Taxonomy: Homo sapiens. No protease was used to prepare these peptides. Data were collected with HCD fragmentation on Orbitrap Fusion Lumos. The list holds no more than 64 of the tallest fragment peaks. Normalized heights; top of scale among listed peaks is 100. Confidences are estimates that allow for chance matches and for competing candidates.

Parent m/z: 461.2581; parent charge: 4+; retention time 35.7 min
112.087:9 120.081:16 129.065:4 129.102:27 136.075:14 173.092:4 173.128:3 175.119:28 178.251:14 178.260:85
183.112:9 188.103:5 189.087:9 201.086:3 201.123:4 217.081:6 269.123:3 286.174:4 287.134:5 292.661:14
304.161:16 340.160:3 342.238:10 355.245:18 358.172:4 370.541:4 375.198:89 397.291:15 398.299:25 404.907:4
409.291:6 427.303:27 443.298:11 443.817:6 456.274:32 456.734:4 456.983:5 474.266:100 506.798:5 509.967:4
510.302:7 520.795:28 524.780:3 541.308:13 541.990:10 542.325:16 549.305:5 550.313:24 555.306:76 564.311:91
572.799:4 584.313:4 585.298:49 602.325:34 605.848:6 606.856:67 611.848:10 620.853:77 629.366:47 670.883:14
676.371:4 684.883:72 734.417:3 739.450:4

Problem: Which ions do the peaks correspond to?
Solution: 175.119: y1, 304.161: y2, 375.198: y3, 188.103: y3²⁺, 474.266: y4, 602.325: y5, 456.274: b7²⁺, 520.795: b8²⁺, 564.311: b9²⁺, 620.853: b10²⁺, 684.883: b11²⁺, 734.417: b12²⁺, 287.134: y2-NH3, 358.172: y3-NH3, 584.313: y5-H2O, 585.298: y5-NH3, 292.661: y5-H2O²⁺, 555.306: b9-H2O²⁺, 611.848: b10-H2O²⁺, 676.371: b11-NH3²⁺, 173.092: internal AE-CO, 173.128: internal SL-CO, 183.112: internal SL-H2O, 189.087: internal ES-CO, 201.086: internal AE, 201.123: internal SL, 217.081: internal ES, 112.087: immonium R-NH3

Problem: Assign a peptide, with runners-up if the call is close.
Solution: KLRRELDESLQVAER - good, 90%

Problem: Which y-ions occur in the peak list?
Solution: y1, y2, y3, y4 and y5.

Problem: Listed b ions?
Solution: b7, b8, b9, b10, b11 and b12.

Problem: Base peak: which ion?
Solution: For m/z 474.266, the assignment is y4: the last 4 residues (VAER), charge 1+.

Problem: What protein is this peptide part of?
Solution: Clusterin (CLU, P10909), residues 322 to 336.